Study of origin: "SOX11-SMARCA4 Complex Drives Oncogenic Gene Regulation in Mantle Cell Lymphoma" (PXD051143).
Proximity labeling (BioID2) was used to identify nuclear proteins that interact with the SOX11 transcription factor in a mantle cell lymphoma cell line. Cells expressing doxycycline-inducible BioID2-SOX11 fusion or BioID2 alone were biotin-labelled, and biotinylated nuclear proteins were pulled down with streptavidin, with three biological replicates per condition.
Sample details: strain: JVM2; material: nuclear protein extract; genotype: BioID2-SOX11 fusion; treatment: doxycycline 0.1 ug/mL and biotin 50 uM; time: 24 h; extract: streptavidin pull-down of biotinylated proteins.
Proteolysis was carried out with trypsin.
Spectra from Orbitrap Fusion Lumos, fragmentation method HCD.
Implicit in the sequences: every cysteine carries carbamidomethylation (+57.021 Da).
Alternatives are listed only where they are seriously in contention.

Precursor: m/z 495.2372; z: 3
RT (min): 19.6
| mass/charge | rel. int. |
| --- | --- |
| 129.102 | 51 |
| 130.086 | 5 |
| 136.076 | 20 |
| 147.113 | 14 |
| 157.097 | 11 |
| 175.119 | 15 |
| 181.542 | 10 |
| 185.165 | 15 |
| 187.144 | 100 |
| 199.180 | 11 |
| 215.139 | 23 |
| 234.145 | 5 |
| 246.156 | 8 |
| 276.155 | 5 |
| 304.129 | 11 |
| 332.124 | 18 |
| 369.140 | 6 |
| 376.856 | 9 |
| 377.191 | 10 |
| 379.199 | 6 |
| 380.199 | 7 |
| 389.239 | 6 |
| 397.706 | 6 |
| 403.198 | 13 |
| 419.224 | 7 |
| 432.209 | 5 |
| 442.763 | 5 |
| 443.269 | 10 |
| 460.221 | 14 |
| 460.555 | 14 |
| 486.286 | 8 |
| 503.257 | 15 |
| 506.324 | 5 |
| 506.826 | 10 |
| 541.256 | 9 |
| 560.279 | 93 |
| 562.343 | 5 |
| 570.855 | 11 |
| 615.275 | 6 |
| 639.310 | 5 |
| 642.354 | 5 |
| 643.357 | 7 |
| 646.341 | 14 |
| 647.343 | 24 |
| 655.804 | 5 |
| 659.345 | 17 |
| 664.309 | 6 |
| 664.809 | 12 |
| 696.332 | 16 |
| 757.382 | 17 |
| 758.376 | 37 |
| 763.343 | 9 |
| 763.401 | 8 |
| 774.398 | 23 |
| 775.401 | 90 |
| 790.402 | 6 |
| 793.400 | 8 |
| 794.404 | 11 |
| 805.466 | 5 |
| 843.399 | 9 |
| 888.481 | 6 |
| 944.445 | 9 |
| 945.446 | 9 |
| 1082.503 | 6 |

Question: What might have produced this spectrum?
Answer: {"GVVM[+15.9949]HTFGGYANSK": "very strong, 99%"}

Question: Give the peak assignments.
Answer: 147.113 -> y1, 234.145 -> y2, 419.224 -> y4, 639.310 -> y6, 696.332 -> y7, 843.399 -> y8, 944.445 -> y9, 541.256 -> y10(2+), 664.309 -> y12(2+), 157.097 -> b2, 403.198 -> b4, 130.086 -> y1-NH3, 129.102 -> a2, 136.076 -> imm. Y, 945.446 -> y9 isotope